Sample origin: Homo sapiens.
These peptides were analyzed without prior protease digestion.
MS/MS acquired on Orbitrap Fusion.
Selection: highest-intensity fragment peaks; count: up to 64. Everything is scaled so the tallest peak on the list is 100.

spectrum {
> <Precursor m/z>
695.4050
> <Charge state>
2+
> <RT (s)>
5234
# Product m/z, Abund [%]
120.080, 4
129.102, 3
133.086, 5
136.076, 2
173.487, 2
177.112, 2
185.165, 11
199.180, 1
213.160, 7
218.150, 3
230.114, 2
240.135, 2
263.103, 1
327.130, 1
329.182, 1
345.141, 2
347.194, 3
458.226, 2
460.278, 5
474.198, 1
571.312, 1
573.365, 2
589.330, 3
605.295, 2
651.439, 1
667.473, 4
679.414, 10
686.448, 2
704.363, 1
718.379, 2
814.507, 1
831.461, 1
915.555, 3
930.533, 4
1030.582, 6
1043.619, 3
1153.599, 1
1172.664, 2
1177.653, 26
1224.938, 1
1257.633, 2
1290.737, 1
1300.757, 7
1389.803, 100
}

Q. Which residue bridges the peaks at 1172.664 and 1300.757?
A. The gap is 128.093, which matches lysine (K), residue mass 128.095.

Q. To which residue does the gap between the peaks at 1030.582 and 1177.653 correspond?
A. Subtraction gives 147.071, which matches the residue mass of phenylalanine (F) (147.068).

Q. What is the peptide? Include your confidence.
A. VLFDTQLIIEKA
Match confidence: confident, 99%
Lower-ranked matches: -

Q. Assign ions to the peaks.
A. imm F 120.080 | a2 185.165 | b2 213.160 | y2 218.150 | internal DTQ-H2O 327.130 | y3-H2O 329.182 | internal DTQ 345.141 | y3 347.194 | internal DTQL 458.226 | y4 460.278 | y5 573.365 | y10++ 589.330 | y6 686.448 | b6 704.363 | y7 814.507 | y8 915.555 | b8 930.533 | y9 1030.582 | b9 1043.619 | b10 1172.664 | y10 1177.653 | y11 1290.737 | b11 1300.757 | p 1389.803

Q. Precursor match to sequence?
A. The computed m/z is 695.4030; the error is therefore +2.8 ppm.

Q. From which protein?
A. Bax inhibitor 1 (TMBIM6, P55061), residues 185 to 196.

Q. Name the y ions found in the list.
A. y2, y3, y4, y5, y6, y7, y8, y9, y10 and y11.